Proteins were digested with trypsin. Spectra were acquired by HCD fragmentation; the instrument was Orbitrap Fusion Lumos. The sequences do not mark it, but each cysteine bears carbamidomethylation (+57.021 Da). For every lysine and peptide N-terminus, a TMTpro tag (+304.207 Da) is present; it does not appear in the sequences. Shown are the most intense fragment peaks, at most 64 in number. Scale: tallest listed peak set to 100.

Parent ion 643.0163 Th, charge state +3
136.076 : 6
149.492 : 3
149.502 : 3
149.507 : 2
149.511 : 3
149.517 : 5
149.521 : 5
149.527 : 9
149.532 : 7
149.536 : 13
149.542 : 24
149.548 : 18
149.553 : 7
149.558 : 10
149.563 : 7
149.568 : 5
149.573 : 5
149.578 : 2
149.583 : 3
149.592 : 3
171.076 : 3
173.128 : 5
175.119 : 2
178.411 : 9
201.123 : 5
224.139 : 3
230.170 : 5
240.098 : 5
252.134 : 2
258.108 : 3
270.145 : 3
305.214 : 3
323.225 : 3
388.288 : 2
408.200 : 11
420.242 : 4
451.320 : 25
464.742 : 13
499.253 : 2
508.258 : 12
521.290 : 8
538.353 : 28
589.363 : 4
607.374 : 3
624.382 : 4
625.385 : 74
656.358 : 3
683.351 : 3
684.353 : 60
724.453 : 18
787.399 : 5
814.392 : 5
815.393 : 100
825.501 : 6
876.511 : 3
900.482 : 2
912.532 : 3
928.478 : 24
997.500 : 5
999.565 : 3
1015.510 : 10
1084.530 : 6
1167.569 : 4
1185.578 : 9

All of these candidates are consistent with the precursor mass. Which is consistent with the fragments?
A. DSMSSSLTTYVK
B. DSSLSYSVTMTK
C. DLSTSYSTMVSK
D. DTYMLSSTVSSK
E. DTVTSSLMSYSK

DTYMLSSTVSSK, labeled D. Series b and y, matched ions: 2 for A, 2 for B, 3 for C, 13 for D and 4 for E.

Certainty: 99%
Annotated peaks: imm. Y = 136.076, int. LS-28 = 173.128, int. LS = 201.123, tag ion = 305.214, b1 = 420.242, y1 = 451.320, b2 = 521.290, y2 = 538.353, y3-18 = 607.374, y3 = 625.385, a3 = 656.358, b3 = 684.353, y4 = 724.453, a4 = 787.399, b4 = 815.393, y5 = 825.501, a5 = 900.482, y6 = 912.532, b5 = 928.478, b6-18 = 997.500, y7 = 999.565, b6 = 1015.510, b7-18 = 1084.530, b8-18 = 1185.578